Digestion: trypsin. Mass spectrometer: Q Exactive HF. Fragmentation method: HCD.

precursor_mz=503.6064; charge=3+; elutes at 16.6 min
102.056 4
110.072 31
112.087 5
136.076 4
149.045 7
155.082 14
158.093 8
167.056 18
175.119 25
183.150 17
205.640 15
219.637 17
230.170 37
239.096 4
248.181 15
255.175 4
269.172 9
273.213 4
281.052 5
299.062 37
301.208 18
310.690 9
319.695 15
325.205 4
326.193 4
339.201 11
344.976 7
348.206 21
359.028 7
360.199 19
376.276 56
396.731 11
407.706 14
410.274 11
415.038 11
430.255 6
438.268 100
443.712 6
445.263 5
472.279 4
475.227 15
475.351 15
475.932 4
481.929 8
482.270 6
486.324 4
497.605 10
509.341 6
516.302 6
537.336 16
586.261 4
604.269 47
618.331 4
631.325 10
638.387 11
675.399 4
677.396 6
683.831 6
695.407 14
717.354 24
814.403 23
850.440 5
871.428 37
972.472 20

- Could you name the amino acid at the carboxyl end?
  R, that is, arginine.

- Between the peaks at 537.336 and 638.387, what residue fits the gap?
  The two peaks differ by 101.051; this matches threonine (T), residue mass 101.048.

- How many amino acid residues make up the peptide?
  Residue count: 12.

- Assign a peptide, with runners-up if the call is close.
  1. (tmt)-AHVTGPIEDNAR, confident, 99%

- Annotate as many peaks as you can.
  102.056 immonium E, 110.072 immonium H, 112.087 immonium R-NH3, 155.082 int GP, 158.093 y(1)-NH3, 175.119 y(1), 219.637 b(2)²⁺, 230.170 whole tag, 269.172 b(3)²⁺, 273.213 a(1), 301.208 b(1), 310.690 b(4)-H2O²⁺, 319.695 b(4)²⁺, 339.201 b(5)-H2O²⁺, 348.206 b(5)²⁺, 360.199 y(3), 396.731 b(6)²⁺, 407.706 y(7)²⁺, 410.274 a(2), 438.268 b(2), 475.227 y(4), 497.605 prec-H2O³⁺, 509.341 a(3), 537.336 b(3), 586.261 y(5)-H2O, 604.269 y(5), 638.387 b(4), 677.396 b(5)-H2O, 695.407 b(5), 717.354 y(6), 814.403 y(7), 871.428 y(8), 972.472 y(9)